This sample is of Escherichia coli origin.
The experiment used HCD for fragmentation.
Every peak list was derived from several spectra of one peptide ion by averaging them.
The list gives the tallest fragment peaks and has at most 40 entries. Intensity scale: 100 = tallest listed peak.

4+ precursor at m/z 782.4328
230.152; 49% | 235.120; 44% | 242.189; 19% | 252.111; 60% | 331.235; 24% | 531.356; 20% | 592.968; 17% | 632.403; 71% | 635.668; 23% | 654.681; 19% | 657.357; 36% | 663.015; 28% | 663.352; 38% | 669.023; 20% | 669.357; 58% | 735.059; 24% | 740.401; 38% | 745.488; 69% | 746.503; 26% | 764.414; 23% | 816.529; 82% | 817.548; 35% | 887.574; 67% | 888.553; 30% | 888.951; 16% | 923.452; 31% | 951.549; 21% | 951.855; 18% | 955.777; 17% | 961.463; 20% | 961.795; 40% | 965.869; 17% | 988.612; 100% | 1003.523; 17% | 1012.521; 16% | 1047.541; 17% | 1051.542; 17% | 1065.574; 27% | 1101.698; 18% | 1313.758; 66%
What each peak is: y3 at 331.235, y5 at 531.356, y6 at 632.403, y7 at 745.488, y8 at 816.529, y10 at 988.612, y11 at 1101.698, b2 at 230.152, y7 iso1 at 746.503
Top hit: TKPHVN[+45.9877]VGTIGHVDHGKTTLTAAITTVLAK - 90%
PTMs: methylthio (MMTS) blocking on N6
Monoisotopic mass: 3125.7019 Da
Backbone bonds with an ion: 8 of 29
Order not fixed by the main ion series: T1-K2, P3-T19, T21-A22, T26-V27, L28-K30